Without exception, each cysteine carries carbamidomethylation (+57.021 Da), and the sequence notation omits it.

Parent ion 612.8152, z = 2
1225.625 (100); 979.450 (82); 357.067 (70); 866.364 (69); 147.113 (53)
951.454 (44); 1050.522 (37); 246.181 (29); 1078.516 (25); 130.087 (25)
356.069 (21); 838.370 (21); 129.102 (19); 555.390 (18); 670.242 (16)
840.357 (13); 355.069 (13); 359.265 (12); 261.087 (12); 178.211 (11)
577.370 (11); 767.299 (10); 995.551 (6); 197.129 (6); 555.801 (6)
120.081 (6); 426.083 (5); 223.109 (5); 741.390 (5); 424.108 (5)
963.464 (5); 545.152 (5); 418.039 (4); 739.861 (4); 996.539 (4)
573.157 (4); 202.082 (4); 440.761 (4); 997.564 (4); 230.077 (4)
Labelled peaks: 147.113 = y1, 246.181 = y2, 359.265 = y3, 555.390 = y5, 995.551 = y9, 230.077 = b2, 424.108 = b4, 670.242 = b6, 767.299 = b7, 866.364 = b8, 979.450 = b9, 1078.516 = b10, 129.102 = y1-H2O, 130.087 = y1-NH3, 202.082 = a2, 838.370 = a8, 951.454 = a9, 1050.522 = a10, 197.129 = int VP, 120.081 = Imm-F
Peptide call: DNGDFVPVLVK and a sodium ion in place of a proton (+21.982 Da), position not fixed by the fragments
Conf.: good
From protein: 10 kDa heat shock protein, mitochondrial (Hsp10, A0A7G9U7K3)

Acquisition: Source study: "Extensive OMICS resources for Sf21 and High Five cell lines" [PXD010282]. The study covers Spodoptera frugiperda and Trichoplusia ni. Experimental condition: strain: High Five; material: cells; extract: tryptic peptides, high pH reversed-phase prefractionated; method: MaxQuant Andromeda peak list, HCD FTMS. The digestion used trypsin. Note that fragments of known charge are reported as if singly charged.